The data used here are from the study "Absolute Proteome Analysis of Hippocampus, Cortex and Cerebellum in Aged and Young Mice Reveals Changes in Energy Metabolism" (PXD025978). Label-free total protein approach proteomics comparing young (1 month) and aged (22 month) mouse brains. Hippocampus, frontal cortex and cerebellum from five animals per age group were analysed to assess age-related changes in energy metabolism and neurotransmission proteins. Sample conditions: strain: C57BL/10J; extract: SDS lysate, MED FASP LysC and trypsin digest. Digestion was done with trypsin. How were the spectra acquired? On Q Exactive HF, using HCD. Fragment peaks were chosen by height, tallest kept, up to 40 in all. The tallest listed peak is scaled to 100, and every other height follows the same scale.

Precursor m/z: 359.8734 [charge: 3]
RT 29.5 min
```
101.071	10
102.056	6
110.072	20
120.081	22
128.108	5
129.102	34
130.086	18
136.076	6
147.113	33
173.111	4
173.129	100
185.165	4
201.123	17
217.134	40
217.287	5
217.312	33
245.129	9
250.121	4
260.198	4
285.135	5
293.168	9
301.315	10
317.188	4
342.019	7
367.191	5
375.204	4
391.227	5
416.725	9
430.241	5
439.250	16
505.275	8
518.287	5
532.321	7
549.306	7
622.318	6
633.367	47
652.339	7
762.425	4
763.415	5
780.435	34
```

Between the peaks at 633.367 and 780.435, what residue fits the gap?
The spacing comes out at 147.068. That corresponds to phenylalanine (F), residue mass 147.068.

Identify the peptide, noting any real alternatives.
TVPFTARTGK
Est. probability: 99%

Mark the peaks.
Imm-F = 120.081, y1-H2O = 129.102, y1-NH3 = 130.086, y1 = 147.113, a2 = 173.129, b2 = 201.123, int. PF-CO = 217.134, int. PF = 245.129, y8+++ = 293.168, y6++ = 317.188, y8-H2O++ = 430.241, y8++ = 439.250, y5 = 532.321, y6 = 633.367, y7-H2O = 762.425, y7-NH3 = 763.415, y7 = 780.435